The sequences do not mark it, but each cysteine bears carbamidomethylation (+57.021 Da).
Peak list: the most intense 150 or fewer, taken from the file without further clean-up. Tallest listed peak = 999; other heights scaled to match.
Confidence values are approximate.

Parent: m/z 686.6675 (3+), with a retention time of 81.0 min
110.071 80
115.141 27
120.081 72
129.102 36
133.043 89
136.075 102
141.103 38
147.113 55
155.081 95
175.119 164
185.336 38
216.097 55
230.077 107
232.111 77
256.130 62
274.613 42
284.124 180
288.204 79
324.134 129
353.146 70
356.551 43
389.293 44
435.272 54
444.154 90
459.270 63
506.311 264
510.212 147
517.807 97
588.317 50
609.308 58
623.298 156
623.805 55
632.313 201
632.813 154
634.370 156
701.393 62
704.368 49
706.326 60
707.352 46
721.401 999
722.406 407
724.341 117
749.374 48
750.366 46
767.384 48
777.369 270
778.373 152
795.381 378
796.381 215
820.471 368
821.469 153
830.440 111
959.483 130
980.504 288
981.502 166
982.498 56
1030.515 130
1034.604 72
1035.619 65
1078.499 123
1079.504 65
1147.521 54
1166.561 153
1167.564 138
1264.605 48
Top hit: GEHWLTAPGECVSQAFLR (prob. 99%)
PTMs: only the fixed ones
Elemental formula: C91H136N26O27S
Mass error: +0.9 ppm
Matched intensity: 77%
Backbone bonds with an ion: 14 of 17
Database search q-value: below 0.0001
Protein match: Uncharacterized protein (TGME49_268830, S8F0X4)
Location: 421-438
Taxon: Toxoplasma gondii
Precursor neutral mass: 2056.981 Da
Residues the ladder does not order: G1-H3, G9-E10
Marked peaks: 721.401 (y6) | 722.406 (y6 13C) | 795.381 (b7) | 820.471 (y7) | 980.504 (y8) | 777.369 (b7-18) | 506.311 (y4) | 796.381 (b7 13C) | 632.313 (y11^2) | 284.124 (internal PGE) | 981.502 (y8 13C) | 175.119 (y1) | 623.298 (b5) | 634.370 (y5) | 632.813 (y11^2 13C) | 1166.561 (y10) | 821.469 (y7 13C) | 778.373 (b7-18 13C) | 510.212 (b4) | 1167.564 (y10 13C) | 324.134 (b3) | 1078.499 (b10) | 724.341 (b6) | 155.081 (internal PG) | 444.154 (internal PGEC) | 133.043 (immonium C(cam)) | 110.071 (immonium H) | 288.204 (y2) | 120.081 (immonium F) | 1079.504 (b10 13C) | 706.326 (b6-18) | 982.498 (y8 13C2) | 216.097 (internal SQ) | 435.272 (y3) | 704.368 (y6-17) | 767.384 (a7)

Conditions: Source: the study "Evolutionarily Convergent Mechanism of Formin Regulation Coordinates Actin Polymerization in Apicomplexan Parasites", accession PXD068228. Sampled organism(s): Toxoplasma gondii ME49. Peptides were generated by digestion with trypsin. MS/MS acquired on Orbitrap Eclipse.